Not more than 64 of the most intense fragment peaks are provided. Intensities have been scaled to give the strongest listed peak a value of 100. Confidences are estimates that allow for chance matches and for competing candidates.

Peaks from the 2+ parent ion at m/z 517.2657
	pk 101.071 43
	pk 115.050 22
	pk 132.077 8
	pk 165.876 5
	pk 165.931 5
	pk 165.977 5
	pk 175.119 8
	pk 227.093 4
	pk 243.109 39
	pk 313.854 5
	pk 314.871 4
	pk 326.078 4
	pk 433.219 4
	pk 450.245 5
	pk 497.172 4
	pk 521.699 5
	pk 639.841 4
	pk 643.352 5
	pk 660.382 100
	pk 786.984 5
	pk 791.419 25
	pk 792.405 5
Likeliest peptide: GGQMPLFQR [0.99]
Modifications: none
Molecular formula: C45H72N14O12S
Monoisotopic mass: 1032.5175 Da
Precursor mass error: -0.6 ppm
Cleavages seen: 5 of 8
Protein match: Large ribosomal subunit protein uL15 (rplO, A0A9Q5JNQ1)
Position in protein: 52-60
Neutral mass: 1032.517 Da
Cleavage: one end was not made by the enzyme
Peaks accounted for:
m/z 101.071: imm. Q
m/z 115.050: b2
m/z 175.119: y1
m/z 243.109: b3
m/z 433.219: y3-NH3
m/z 450.245: y3
m/z 643.352: y5-NH3
m/z 660.382: y5
m/z 791.419: y6

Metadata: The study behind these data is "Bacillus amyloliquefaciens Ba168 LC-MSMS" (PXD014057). The sample was sourced from Bacillus amyloliquefaciens. Shotgun proteomic profiling of the secreted proteins of the biocontrol strain Bacillus amyloliquefaciens Ba168 to identify antimicrobial proteins active against apple blue mold (Penicillium expansum). A single culture supernatant protein sample was analysed; no comparative groups. Recorded for this sample: strain: Ba168 (CGMCC 6462); material: culture supernatant proteins; medium: inorganic nitrogen medium (glucose, ammonium sulfate); time: 72 h; extract: ammonium sulfate precipitate, tryptic digest. Protein digestion was performed with trypsin. The data come from Q Exactive.